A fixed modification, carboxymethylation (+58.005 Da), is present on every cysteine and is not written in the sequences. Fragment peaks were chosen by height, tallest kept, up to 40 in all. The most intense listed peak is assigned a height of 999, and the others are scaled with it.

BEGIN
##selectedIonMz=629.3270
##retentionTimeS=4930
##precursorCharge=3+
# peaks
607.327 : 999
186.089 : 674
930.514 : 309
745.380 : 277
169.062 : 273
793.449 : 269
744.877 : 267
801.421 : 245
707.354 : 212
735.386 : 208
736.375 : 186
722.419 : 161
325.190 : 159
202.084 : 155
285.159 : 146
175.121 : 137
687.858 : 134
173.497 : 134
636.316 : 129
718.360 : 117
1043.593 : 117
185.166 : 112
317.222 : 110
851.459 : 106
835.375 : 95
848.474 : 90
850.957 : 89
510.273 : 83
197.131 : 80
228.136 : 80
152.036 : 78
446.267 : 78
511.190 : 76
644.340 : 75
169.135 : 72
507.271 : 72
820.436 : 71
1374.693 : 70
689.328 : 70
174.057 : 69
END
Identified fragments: b2 (186.089); y8 (930.514); y13²⁺ iso1 (745.380); b2-NH3 (169.062); y7 (793.449); y13²⁺ (744.877); y14²⁺ (801.421); y6 (722.419); internal NS (202.084); b3 (285.159); y12²⁺ (687.858); y9 (1043.593); y3 (317.222); y15²⁺ iso1 (851.459); y15²⁺ (850.957); internal QV (228.136); y4 (446.267); y11²⁺ (644.340); y12 (1374.693)
What it could be:
1) GQVLNSDELHALYEGLK	0.99
Calculated monoisotopic mass: 1884.9581 Da | Bonds covered: 11 of 16 | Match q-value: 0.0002 | Residues whose order the peaks leave open: G1-Q2, D7-E8, L12-Y13, G15-K17

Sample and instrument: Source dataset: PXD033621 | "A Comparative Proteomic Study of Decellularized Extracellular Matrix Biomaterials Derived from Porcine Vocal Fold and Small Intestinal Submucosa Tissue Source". The specimen is from Sus scrofa. Recorded for this sample: material: small intestinal submucosa; treatment: decellularized (commercial). Digestion was done with trypsin. These spectra were measured on Orbitrap Fusion.